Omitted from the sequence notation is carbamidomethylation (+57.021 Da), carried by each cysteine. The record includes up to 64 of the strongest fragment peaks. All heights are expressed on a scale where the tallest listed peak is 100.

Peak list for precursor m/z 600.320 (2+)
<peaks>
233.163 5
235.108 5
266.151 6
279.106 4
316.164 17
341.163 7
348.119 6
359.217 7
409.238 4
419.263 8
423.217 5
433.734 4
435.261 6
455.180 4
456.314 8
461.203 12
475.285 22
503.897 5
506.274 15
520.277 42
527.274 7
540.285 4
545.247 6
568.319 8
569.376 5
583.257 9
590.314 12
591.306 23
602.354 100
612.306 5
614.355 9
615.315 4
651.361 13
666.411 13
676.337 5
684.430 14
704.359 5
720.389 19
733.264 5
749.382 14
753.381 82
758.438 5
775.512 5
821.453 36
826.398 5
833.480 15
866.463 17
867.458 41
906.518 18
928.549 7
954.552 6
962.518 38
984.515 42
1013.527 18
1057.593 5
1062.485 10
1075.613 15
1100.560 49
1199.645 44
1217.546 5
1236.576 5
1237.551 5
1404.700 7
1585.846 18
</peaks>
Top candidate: VSFIYDSLQK
Assignment confidence: 99%
Elemental formula: C56H86N12O17
Intensity explained: 25%
Precursor neutral mass: 1198.625 Da
Residues the ladder does not order: S7-K10
Peaks accounted for: 475.285 = y4; 590.314 = y5 +D; 753.381 = y6 +Y; 866.463 = y7 +I; 433.734 = y7++; 1013.527 = y8 +F; 1100.560 = y9 +S; 316.164 = b3-H2O; 591.306 = p-H2O++

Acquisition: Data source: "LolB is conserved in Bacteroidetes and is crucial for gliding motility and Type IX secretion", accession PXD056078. Sample species: Flavobacterium johnsoniae. Digestion protease: trypsin. Measured on timsTOF Pro.